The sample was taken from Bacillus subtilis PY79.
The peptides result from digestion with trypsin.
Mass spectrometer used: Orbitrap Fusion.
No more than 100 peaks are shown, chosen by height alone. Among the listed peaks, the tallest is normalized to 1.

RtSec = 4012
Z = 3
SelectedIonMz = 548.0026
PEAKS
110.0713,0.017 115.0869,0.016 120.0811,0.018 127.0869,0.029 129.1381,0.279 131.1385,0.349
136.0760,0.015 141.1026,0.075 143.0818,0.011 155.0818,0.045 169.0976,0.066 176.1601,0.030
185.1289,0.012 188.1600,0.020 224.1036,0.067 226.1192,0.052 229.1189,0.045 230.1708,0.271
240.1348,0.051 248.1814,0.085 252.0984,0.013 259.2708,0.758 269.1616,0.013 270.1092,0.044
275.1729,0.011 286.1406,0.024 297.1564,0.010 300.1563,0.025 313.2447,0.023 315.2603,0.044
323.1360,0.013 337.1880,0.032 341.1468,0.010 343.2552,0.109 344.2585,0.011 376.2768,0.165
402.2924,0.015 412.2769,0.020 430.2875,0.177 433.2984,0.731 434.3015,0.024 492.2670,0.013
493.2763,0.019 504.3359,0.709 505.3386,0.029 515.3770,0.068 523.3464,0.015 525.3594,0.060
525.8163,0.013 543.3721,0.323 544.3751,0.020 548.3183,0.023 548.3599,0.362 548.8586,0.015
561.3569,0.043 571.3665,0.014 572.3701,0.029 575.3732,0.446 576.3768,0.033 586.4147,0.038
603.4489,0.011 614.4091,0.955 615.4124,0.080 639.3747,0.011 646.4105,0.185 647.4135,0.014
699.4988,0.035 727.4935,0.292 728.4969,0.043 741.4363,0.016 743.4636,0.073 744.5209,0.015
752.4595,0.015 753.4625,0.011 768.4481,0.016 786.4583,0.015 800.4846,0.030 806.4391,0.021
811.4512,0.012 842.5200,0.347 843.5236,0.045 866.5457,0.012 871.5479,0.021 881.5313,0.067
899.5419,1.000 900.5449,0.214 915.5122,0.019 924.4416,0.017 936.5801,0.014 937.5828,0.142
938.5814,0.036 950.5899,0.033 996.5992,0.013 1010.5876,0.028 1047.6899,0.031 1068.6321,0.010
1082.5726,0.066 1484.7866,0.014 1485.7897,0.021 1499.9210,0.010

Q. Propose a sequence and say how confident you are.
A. [+229.1629]-LSIAIDGPAAAGK[+229.1629] [secure]

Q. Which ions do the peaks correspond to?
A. 115.0869 (internal-AA-CO), 127.0869 (internal-GP-CO), 129.1381 (reporter ion), 131.1385 (reporter ion), 141.1026 (internal-PA-CO), 143.0818 (internal-AA), 155.0818 (internal-GP), 169.0976 (internal-PA), 185.1289 (internal-IA), 226.1192 (internal-GPA), 229.1189 (internal-ID), 230.1708 (whole tag), 240.1348 (internal-PAA), 270.1092 (internal-DGP), 286.1406 (internal-IDG), 297.1564 (internal-GPAA), 300.1563 (internal-AID), 315.2603 (a1+), 341.1468 (internal-DGPA), 343.2552 (b1+), 344.2585 (b1+ 13C), 376.2768 (y1+), 402.2924 (a2+), 412.2769 (b2-H2O+), 430.2875 (b2+), 433.2984 (y2+), 434.3015 (y2+ 13C), 504.3359 (y3+), 505.3386 (y3+ 13C), 515.3770 (a3+), 525.3594 (b3-H2O+), 543.3721 (b3+), 544.3751 (b3+ 13C), 575.3732 (y4+), 576.3768 (y4+ 13C), 586.4147 (a4+), 614.4091 (b4+), 615.4124 (b4+ 13C), 646.4105 (y5+), 647.4135 (y5+ 13C), 699.4988 (a5+), 727.4935 (b5+), 728.4969 (b5+ 13C), 743.4636 (y6+), 800.4846 (y7+), 842.5200 (b6+), 843.5236 (b6+ 13C), 871.5479 (a7+), 881.5313 (b7-H2O+), 899.5419 (b7+), 900.5449 (b7+ 13C), 915.5122 (y8+), 996.5992 (b8+), 1010.5876 (y9-H2O+)

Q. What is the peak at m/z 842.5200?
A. Identity of m/z 842.5200: b6+ - the first 6 residues (LSIAID), charge 1+.

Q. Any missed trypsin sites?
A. Missed cleavages: none.